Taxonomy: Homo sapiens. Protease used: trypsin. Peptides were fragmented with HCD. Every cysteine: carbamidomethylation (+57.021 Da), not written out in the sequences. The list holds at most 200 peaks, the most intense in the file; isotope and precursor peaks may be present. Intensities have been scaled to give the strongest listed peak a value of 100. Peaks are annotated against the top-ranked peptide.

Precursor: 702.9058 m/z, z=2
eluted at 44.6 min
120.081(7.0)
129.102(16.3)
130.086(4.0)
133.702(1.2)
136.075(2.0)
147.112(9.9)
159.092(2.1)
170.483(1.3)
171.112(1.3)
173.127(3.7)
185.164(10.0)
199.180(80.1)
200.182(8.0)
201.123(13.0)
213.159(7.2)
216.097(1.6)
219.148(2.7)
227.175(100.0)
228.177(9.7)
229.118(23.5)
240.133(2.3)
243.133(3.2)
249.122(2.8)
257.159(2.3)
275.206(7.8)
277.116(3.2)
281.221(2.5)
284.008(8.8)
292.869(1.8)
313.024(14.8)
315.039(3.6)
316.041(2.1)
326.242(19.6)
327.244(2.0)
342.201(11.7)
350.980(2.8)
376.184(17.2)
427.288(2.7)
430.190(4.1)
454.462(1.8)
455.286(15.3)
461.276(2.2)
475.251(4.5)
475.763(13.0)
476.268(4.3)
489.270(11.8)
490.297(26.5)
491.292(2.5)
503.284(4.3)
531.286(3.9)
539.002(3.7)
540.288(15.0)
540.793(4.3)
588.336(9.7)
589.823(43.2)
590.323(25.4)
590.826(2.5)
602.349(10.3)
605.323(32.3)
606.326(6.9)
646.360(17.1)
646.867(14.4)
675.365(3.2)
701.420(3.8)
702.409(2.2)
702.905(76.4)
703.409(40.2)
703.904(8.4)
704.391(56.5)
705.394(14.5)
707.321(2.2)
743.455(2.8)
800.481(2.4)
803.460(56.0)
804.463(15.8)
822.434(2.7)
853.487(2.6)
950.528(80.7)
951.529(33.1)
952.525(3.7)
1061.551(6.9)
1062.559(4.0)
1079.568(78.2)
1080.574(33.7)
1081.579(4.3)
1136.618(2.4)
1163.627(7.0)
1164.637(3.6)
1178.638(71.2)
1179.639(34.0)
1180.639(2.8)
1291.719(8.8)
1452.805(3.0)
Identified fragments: 147.112 -> y1 +K, 275.206 -> y2 +K, 490.297 -> y4 +SQ, 605.323 -> y5 +D, 803.460 -> y7 +VV, 950.528 -> y8 +F, 475.763 -> y8(2+), 1079.568 -> y9 +E, 540.288 -> y9(2+), 1178.638 -> y10 +V, 589.823 -> y10(2+), 1291.719 -> y11 +L, 646.360 -> y11(2+), 227.175 -> b2 +IL, 326.242 -> b3 +V, 455.286 -> b4 +E, 602.349 -> b5 +F, 800.481 -> b7 +VV, 129.102 -> y1-H2O, 130.086 -> y1-NH3, 1061.551 -> y9-H2O, 531.286 -> y9-H2O(2+), 199.180 -> a2, 427.288 -> a4, 702.905 -> precursor(2+), 185.164 -> internal LV-CO, 201.123 -> internal VE-CO, 213.159 -> internal LV, 216.097 -> internal SQ, 229.118 -> internal VE, 249.122 -> internal EF-CO, 257.159 -> internal QK, 277.116 -> internal EF, 342.201 -> internal LVE, 376.184 -> internal VEF, 430.190 -> internal VDSQ, 475.251 -> internal VEFV, 489.270 -> internal LVEF, 120.081 -> imm(F), 200.182 -> a2+i, 228.177 -> b2+i, 327.244 -> b3+i, 476.268 -> y8(2+)+i, 540.793 -> y9(2+)+i, 590.323 -> y10(2+)+i, 590.826 -> y10(2+)+2i, 606.326 -> y5+i, 646.867 -> y11(2+)+i, 703.409 -> precursor(2+)+i, 804.463 -> y7+i, 951.529 -> y8+i, 952.525 -> y8+2i, 1062.559 -> y9-H2O+i, 1080.574 -> y9+i, 1081.579 -> y9+2i, 1179.639 -> y10+i, 1180.639 -> y10+2i
Possible sequences:
#1 ILVEFVVDSQKK [very strong, 99%]
Modifications: none
Chemical formula: C65H109N15O19
Explained intensity: 86%
Bonds covered: 9 of 11
From protein: Outer kinetochore KNL1 complex subunit ZWINT (ZWINT, O95229)
Residues: 38-49
Species: Homo sapiens
Measured neutral mass: 1403.797 Da
Stretches of unproven order: S9-Q10